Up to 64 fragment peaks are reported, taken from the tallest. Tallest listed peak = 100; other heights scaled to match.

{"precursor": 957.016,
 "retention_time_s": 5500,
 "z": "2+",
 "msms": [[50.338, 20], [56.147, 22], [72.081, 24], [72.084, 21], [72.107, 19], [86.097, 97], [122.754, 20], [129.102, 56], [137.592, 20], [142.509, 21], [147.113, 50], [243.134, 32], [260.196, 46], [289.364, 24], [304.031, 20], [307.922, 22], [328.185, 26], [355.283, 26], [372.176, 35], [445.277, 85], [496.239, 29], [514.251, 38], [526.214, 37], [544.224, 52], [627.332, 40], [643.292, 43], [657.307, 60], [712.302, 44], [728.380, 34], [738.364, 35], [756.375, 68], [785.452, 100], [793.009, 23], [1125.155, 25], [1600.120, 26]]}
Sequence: LEEGDLVLTGTPSGVGQIK (confidence 0.99)
PTMs: none
Elemental formula: C83H141N21O30
Calculated mass: 1912.0153 Da
Bonds covered: 9 of 18
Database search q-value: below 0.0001
Organism: Cryptococcus neoformans
Marked peaks: 147.11: y_1, 260.20: y_2, 445.28: y_4, 785.45: y_8, 243.13: b_2, 372.18: b_3, 544.22: b_5, 657.31: b_6, 756.38: b_7, 129.10: y_1-H2O, 526.21: b_5-H2O, 738.36: b_7-H2O, 728.38: a_7, 328.19: int DLV, 72.08: immonium V, 86.10: immonium L/I

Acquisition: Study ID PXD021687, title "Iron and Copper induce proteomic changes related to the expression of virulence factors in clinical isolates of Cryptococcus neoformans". organism=Cryptococcus neoformans VNI. Conditions of this sample: strain: clinical isolate 2807 (VNI); material: cytoplasmic protein extract of yeast cells; medium: minimal medium. The sample was digested using trypsin. MS/MS acquired on Q Exactive HF.